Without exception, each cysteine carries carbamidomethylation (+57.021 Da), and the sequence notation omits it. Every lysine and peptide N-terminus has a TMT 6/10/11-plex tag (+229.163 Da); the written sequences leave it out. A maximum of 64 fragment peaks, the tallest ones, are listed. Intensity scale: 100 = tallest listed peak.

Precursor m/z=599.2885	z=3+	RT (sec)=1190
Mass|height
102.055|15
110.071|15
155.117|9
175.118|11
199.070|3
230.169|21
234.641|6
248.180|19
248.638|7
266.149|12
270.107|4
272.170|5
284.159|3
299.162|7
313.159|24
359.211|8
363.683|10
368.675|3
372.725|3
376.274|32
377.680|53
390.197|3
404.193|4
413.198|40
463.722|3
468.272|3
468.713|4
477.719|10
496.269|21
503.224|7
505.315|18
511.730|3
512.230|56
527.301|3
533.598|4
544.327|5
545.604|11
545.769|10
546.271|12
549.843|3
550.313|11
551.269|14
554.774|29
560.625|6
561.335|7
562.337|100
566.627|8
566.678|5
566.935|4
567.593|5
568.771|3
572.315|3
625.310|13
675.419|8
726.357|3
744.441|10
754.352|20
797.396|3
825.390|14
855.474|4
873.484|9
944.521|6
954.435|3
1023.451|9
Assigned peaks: 376.27 -> y1+, 505.32 -> y2+, 562.34 -> y3+, 675.42 -> y4+, 359.21 -> b1+, 496.27 -> b2+, 248.64 -> b2++, 625.31 -> b3+, 313.16 -> b3++, 754.35 -> b4+, 377.68 -> b4++, 825.39 -> b5+, 413.20 -> b5++, 954.44 -> b6+, 477.72 -> b6++, 544.33 -> y3-H2O+, 744.44 -> y5-H3PO4+, 372.73 -> y5-H3PO4++, 873.48 -> y6-H3PO4+, 944.52 -> y7-H3PO4+, 368.68 -> b4-H2O++, 404.19 -> b5-H2O++, 468.71 -> b6-H2O++, 1023.45 -> b7-H3PO4+, 512.23 -> b7-H3PO4++, 568.77 -> b8-H3PO4++, 468.27 -> a2+, 726.36 -> a4+, 797.40 -> a5+, 566.63 -> p-H3PO4+++, 102.06 -> imm E, 110.07 -> imm H, 230.17 -> cleaved tag
Call: EHEEAES[Phospho]IGEK [0.99]
Formula: C67[13C]8H121N16[15N]2O30P; Explained intensity: 70%; Bond coverage: 10 of 10; From protein: Solute carrier family 12 member 6 isoform X1 (slc12a6, A0AC58G2H4); Taxon: Danio rerio; Order not shown by the fragments: none

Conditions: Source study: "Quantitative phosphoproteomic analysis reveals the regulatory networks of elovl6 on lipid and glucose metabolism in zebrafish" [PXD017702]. Species: Danio rerio. Sample details: material: liver; extract: IMAC phosphopeptide enrichment; tmt mix: wild type and elovl6 knockout livers. Proteins were digested with trypsin. The measurements used Q Exactive Plus as the mass spectrometer and HCD for fragmentation.